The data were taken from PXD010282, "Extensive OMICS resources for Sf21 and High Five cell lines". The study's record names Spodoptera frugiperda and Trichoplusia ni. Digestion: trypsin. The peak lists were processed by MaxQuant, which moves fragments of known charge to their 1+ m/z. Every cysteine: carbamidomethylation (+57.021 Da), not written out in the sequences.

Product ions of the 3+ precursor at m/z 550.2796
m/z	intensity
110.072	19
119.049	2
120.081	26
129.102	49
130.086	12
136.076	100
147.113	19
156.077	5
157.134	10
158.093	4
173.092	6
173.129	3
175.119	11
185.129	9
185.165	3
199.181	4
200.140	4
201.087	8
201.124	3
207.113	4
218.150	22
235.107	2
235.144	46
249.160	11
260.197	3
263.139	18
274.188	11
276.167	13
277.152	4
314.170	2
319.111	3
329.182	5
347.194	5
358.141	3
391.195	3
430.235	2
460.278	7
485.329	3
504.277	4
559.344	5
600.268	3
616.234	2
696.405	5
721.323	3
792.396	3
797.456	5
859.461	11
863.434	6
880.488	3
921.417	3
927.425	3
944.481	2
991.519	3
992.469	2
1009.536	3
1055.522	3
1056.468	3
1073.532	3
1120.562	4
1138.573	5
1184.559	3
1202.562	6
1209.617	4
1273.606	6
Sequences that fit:
- VYLAEEM[+15.9949]THVLEAK	99%
Modified residues: oxidation on M7 | Chemical formula: C73H117N17O24S | Monoisotopic mass: 1647.8178 Da | Explained intensity: 70% | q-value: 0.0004 | Protein match: LanC-like protein 2 (LOC118267121, A0A2H1W9F7) | Measured neutral mass: 1647.817 Da
Annotated peaks: 136.08 is Y immonium, 129.10 is y1-H2O, 235.14 is a2, 218.15 is y2, 110.07 is H immonium, 147.11 is y1, 263.14 is b2, 130.09 is y1-NH3, 157.13 is int LA-CO, 185.13 is int LA, 201.09 is int AE, 460.28 is y4, 1273.61 is y11, 173.09 is int AE-CO, 1202.56 is y10, 329.18 is y3-H2O, 696.41 is y6, 347.19 is y3, 797.46 is y7, 1138.57 is y10-CH4SO, 559.34 is y5, 1209.62 is y11-CH4SO, 200.14 is y2-H2O, 1073.53 is y9, 1009.54 is y9-CH4SO, 1055.52 is y9-H2O, 1184.56 is y10-H2O, 201.12 is y2-NH3, 880.49 is y8-CH4SO, 944.48 is y8, 314.17 is int LAE